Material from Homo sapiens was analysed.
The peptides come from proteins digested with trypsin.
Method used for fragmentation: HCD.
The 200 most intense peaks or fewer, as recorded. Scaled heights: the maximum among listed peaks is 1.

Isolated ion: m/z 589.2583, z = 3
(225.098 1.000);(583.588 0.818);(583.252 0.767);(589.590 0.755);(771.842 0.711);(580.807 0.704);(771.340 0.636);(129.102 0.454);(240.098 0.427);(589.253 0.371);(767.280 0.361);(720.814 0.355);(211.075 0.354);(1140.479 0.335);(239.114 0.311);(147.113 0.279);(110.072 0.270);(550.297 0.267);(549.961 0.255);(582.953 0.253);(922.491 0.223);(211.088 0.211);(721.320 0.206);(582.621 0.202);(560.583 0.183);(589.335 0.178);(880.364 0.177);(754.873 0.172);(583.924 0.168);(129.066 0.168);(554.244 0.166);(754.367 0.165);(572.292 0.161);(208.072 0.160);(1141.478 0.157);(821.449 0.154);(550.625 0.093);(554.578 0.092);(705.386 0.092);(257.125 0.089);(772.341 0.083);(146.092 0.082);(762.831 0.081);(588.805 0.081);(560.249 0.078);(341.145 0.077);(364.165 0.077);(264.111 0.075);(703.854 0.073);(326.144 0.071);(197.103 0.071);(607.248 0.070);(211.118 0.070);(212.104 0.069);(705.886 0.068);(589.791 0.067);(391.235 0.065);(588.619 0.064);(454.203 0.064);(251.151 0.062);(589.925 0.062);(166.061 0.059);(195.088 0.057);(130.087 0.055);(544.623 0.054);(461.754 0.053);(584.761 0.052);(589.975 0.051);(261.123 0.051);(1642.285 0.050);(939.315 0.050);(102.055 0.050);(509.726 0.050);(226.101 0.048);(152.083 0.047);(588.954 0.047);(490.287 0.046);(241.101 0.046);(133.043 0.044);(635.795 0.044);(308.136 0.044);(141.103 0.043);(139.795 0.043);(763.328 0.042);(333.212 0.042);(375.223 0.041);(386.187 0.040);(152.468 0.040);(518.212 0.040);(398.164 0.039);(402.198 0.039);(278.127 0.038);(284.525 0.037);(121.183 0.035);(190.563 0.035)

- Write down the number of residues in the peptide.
  15 residues in total.

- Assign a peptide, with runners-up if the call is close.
  - SHTGDKPYIC[Carbamidomethyl]NEC[Carbamidomethyl]GK - very strong, 99%

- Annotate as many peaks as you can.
  - 102.055: Imm-E
- 110.072: Imm-H
- 129.102: y1-H2O
- 130.087: y1-NH3
- 133.043: Imm-C(cam)
- 147.113: y1
- 197.103: a2
- 225.098: b2
- 226.101: b2 iso1
- 308.136: b3-H2O
- 326.144: b3
- 364.165: y3
- 402.198: TGDK internal
- 560.249: y14³⁺
- 583.252: parent-H2O³⁺
- 583.588: parent-H2O³⁺ iso1
- 583.924: parent-H2O³⁺ iso2
- 607.248: y5
- 720.814: y12²⁺
- 721.320: y12²⁺ iso1
- 762.831: y13-NH3²⁺
- 763.328: y13-NH3²⁺ iso1
- 767.280: y6
- 771.340: y13²⁺
- 771.842: y13²⁺ iso1
- 772.341: y13²⁺ iso2
- 880.364: y7
- 1140.479: y9
- 1141.478: y9 iso1